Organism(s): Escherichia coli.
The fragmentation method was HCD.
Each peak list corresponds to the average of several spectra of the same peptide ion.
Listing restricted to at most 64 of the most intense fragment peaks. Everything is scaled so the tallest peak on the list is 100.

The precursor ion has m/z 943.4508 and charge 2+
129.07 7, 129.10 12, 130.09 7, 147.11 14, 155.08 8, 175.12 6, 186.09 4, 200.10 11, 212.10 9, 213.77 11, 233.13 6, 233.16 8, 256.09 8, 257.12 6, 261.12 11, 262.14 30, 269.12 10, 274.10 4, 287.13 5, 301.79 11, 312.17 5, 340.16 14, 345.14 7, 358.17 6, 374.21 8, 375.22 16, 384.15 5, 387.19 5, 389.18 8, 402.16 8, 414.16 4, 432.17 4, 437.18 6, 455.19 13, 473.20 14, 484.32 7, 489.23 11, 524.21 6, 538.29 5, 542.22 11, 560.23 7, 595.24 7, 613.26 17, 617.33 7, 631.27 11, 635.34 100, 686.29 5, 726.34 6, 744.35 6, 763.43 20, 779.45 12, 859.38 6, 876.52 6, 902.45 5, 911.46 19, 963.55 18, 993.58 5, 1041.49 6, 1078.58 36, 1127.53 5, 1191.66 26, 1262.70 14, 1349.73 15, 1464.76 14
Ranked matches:
* AGAGT[Phospho]DAAIDSLKPYLDK - strong, 85%
* AGAGT[Phospho]DAAIDSIKPYLDK - very weak, 15%
Elemental formula: C79H129N20O31P; Explained intensity: 57%; Backbone bonds with an ion: 14 of 17; Order not fixed by the main ion series: A1-G2, T5-A7
Labelled peaks under the best match: y_5 635.34, y_9 1078.58, y_2 262.14, y_10 1191.66, y_6 763.43, y_8 963.55, y_3 375.22, b_5-H3PO4 340.16, y_1 147.11, y_11 1262.70, b_6-H3PO4 455.19, y_1-H2O 129.10, int PY 261.12, b_3 200.10, int PYLD 489.23, int PYL 374.21, y_1-NH3 130.09, b_2 129.07, y_5-H2O 617.33, b_4 257.12, y_7 876.52, int PY-CO 233.13, int AIDS 387.19, y_4 538.29, int GAG 186.09